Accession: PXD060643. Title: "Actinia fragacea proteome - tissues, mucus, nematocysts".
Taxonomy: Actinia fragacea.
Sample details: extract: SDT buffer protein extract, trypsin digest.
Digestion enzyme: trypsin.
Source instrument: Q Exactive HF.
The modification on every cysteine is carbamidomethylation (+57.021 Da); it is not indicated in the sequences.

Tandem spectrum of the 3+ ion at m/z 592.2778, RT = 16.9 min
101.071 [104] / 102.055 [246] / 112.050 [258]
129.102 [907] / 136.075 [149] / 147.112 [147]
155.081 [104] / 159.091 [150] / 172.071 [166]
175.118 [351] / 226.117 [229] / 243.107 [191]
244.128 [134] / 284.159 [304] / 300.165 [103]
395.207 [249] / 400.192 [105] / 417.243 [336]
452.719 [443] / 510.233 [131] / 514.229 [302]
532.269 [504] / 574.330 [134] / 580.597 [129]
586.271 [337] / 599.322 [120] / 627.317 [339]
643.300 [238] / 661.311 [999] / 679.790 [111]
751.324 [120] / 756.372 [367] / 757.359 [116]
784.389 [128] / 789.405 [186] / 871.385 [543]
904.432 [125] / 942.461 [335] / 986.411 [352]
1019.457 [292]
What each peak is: a_1+ (101.071) | imm. E (102.055) | y_1+ (175.118) | DK internal (244.128) | y_6++ (395.207) | b_3+ (400.192) | y_3+ (417.243) | y_7++ (452.719) | y_8++ (510.233) | b_4+ (514.229) | y_4+ (532.269) | precursor-H2O+++ (586.271) | a_5+ (599.322) | b_5+ (627.317) | y_5-H2O+ (643.300) | y_5+ (661.311) | b_11++ (679.790) | y_6+ (789.405) | b_7+ (871.385) | y_7+ (904.432) | b_8+ (986.411) | y_8+ (1019.457)
Assignment: QRDNLEDDKEDLER 99%
Chemical formula: C70H115N23O31
Calculated monoisotopic mass: 1773.8129 Da
Error: -0.8 ppm
Explained intensity: 62%
Bond coverage: 10 of 13
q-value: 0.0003
Protein: Rootletin-like isoform X1 (LOC116290534, A0A6P8HCS5)
Protein positions: 685-698
Measured neutral mass: 1773.812 Da
Order not fixed by the main ion series: Q1-D3, L12-E13